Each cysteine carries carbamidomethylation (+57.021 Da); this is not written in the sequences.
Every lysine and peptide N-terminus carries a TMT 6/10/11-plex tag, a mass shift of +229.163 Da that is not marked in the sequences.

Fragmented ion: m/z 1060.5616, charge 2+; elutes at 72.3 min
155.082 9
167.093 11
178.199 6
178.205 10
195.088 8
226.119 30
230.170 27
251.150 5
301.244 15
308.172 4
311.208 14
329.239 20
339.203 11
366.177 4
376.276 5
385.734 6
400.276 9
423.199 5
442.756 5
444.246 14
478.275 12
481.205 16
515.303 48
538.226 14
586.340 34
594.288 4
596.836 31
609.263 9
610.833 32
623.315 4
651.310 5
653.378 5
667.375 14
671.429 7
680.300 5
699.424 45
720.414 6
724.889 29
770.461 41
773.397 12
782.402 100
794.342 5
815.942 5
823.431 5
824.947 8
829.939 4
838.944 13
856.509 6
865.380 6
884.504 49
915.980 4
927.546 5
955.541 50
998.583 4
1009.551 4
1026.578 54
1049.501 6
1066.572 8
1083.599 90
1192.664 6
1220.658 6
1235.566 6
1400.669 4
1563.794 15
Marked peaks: 444.25 y5 | 329.24 b1 +V | 400.28 b2 +A | 515.30 b3 +D | 586.34 b4 +A | 699.42 b5 +L | 770.46 b6 +A | 884.50 b7 +N | 955.54 b8 +A | 1026.58 b9 +A | 1083.60 b10 +G | 1220.66 b11 +H | 610.83 b11++ | 667.38 b12++ +L | 724.89 b13++ +D | 1563.79 b14 +D | 782.40 b14++ | 838.94 b15++ +L | 915.98 b17++ +PG | 1009.55 b9-NH3 | 1066.57 b10-NH3 | 773.40 b14-H2O++ | 829.94 b15-H2O++ | 301.24 a1 | 671.43 a5 | 856.51 a7 | 927.55 a8 | 998.58 a9 | 1192.66 a11 | 155.08 internal-PG | 167.09 internal-GH-CO | 195.09 internal-GH | 226.12 internal-PGA | 251.15 internal-HL | 308.17 internal-GHL | 339.20 internal-LPGA | 366.18 internal-HLD | 423.20 internal-GHLD | 481.21 internal-HLDD | 230.17 whole tag
Proposed sequence: VADALANAAGHLDDLPGALS 99%
Mods: only the fixed ones | Calculated mass: 2119.1112 Da | Precursor neutral mass: 2119.109 Da

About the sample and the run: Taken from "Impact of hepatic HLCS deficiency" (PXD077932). Source organism: Mus musculus. Conditions of this sample: run type: fraction series; material: liver; genotype: Hlcs floxed; time: 24 h fasted; tmt mix: eGFP-injected control and iCre-injected Hlcs liver knockout; fraction: 4. Peptides were produced with trypsin as the protease. The instrument was Orbitrap Fusion Lumos, and the fragmentation method was HCD.